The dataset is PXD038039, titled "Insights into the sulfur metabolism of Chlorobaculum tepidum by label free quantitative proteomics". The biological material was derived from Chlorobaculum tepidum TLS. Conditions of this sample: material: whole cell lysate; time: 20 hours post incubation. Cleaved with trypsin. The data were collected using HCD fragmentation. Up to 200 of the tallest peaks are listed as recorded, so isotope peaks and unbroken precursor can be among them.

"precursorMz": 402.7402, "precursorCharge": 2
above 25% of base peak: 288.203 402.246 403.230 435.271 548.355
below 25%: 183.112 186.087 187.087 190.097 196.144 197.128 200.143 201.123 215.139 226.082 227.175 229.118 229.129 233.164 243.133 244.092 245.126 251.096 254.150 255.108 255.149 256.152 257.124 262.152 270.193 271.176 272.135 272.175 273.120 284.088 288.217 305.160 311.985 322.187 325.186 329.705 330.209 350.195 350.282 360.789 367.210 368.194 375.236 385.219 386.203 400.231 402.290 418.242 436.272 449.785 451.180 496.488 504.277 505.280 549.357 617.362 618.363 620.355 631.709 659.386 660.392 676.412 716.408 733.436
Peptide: AGQLLFR 99%
Molecular formula: C37H61N11O9
Mass error: +0.6 ppm
Share of listed intensity explained: 27%
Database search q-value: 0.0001
Protein: Membrane fusion efflux protein, putative (CT1348, Q8KCR5)
Position in protein: 89-95
Organism: Chlorobaculum tepidum
Observed mass: 803.466 Da
Residues whose order the peaks leave open: F6-R7
Peaks accounted for: 229.129: a3 | 257.124: b3 | 305.160: y2-NH3 | 322.187: y2 | 418.242: y3-NH3 | 435.271: y3 | 436.272: y3 M+1 | 548.355: y4 | 549.357: y4 M+1 | 659.386: y5-NH3 | 660.392: y5-NH3 M+1 | 676.412: y5 | 716.408: y6-NH3 | 733.436: y6